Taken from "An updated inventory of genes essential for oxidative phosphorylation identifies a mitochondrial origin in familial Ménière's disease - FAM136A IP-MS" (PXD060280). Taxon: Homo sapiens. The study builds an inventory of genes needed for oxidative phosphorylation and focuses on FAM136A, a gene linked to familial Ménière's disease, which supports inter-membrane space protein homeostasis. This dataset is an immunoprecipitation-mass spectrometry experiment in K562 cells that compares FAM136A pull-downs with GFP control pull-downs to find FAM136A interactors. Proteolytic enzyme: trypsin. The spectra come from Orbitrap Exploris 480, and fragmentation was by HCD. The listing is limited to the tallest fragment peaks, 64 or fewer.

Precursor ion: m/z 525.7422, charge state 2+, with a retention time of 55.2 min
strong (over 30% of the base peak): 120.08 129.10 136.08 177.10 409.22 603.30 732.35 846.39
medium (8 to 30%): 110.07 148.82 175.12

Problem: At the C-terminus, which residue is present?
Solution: Arginine [R].

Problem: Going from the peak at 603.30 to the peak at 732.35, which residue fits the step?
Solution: The distance between the peaks is 129.05, which fits the residue mass of glutamate (E), 129.04.

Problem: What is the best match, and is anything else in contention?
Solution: GFNEGHSFR (99%)

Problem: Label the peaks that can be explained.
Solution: 175.12 = y1 +R, 409.22 = y3 +SF, 603.30 = y5 +GH, 732.35 = y6 +E, 846.39 = y7 +N, 177.10 = a2, 110.07 = Imm-H, 120.08 = Imm-F